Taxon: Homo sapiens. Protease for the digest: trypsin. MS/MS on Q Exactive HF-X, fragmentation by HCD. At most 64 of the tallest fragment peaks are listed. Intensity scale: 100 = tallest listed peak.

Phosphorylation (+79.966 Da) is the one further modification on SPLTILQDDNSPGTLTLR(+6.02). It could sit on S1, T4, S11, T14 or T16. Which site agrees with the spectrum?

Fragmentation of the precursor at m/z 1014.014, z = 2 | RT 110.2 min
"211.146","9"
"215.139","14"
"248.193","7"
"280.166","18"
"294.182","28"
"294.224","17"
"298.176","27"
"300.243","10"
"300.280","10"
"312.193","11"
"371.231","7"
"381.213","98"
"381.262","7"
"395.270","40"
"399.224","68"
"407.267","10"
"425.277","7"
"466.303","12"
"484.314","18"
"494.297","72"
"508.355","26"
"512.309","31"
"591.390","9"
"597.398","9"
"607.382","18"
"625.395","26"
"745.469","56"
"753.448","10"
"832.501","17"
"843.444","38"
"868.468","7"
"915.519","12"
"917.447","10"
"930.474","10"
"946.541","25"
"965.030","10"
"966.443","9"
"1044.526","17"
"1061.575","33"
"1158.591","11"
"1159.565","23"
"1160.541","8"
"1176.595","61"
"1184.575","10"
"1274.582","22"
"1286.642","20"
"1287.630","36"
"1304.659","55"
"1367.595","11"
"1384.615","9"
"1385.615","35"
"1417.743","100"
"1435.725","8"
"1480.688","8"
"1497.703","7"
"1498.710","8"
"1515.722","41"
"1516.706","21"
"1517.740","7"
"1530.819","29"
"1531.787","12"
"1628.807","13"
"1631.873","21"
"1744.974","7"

T14 fits y3 at 395.270 and y4 at 508.355; the alternative, T16, fails to. Putting the modification on T14 matches y7 at 843.444 and b11 at 1184.575; putting it on S11 does not. A modification at T14 accounts for b4 at 399.224, y7 at 843.444 and y13 at 1515.722, whereas one at T4 does not. SPLTILQDDNSPGT(+79.97)LTLR(+6.02), modified at T14.

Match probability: 0.98
Peak labels:
211.146,int. PL
215.139,int. LT
280.166,b3-H2O
294.182,int. PLT-H2O
294.224,y2
298.176,b3
312.193,int. PLT
371.231,a4
381.213,b4-H2O
395.270,y3
399.224,b4
425.277,int. PLTI
484.314,a5
494.297,b5-H2O
508.355,y4
512.309,b5
591.390,y5-H3PO4
597.398,a6
607.382,b6-H2O
625.395,b6
745.469,y7-H3PO4
753.448,b7
832.501,y8-H3PO4
843.444,y7
868.468,b8
930.474,y8
946.541,y9-H3PO4
965.030,precursor-H3PO4²⁺
1044.526,y9
1061.575,y10-H3PO4
1159.565,y10
1176.595,y11-H3PO4
1184.575,b11
1274.582,y11
1304.659,y12-H3PO4
1384.615,y12-H2O
1385.615,y12-NH3
1417.743,y13-H3PO4
1497.703,y13-H2O
1498.710,y13-NH3
1515.722,y13
1530.819,y14-H3PO4
1628.807,y14
1631.873,y15-H3PO4
1744.974,y16-H3PO4